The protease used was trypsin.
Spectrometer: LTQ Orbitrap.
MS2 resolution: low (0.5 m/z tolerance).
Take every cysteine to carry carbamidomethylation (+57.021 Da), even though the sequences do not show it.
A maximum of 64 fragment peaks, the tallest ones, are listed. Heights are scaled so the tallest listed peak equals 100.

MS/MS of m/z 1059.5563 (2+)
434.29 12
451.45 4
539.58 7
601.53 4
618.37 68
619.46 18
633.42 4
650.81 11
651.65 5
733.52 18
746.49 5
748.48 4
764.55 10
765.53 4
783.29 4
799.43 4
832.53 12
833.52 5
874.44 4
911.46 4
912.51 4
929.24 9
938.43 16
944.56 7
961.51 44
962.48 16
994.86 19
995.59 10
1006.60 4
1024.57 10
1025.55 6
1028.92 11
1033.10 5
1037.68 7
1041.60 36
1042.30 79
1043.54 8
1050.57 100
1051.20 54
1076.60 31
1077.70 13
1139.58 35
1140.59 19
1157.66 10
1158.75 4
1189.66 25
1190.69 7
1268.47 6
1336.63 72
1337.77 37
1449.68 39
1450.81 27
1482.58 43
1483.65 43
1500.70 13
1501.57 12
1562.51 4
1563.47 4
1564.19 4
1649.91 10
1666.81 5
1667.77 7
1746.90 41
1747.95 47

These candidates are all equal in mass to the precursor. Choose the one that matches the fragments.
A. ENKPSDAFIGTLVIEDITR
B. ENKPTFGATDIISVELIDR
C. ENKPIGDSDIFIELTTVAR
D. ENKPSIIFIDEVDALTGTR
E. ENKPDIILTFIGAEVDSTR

D (ENKPSIIFIDEVDALTGTR).

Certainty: confident
Annotation: y4 = 434.29; y6 = 618.37; y6 isotope = 619.46; y7 = 733.52; b7-18 = 764.55; y8 = 832.53; y8 isotope = 833.52; b8-18 = 911.46; y17-18^2+ or b8 = 929.24; y17^2+ = 938.43; y9-17 = 944.56; y9 = 961.51; y9 isotope = 962.48; y18^2+ = 994.86; b9-18 = 1024.57; parent-18^2+ = 1050.57; y10 = 1076.60; y10 isotope = 1077.70; b10-18 = 1139.58; b10 = 1157.66; b10 isotope = 1158.75; y11 = 1189.66; y11 isotope = 1190.69; b11-18 = 1268.47; y12 = 1336.63; y12 isotope = 1337.77; y13 = 1449.68; y13 isotope = 1450.81; b13 = 1500.70; b13 isotope = 1501.57; y15 = 1649.91; b15-18 = 1666.81; b15-17 = 1667.77; y16 = 1746.90; y16 isotope = 1747.95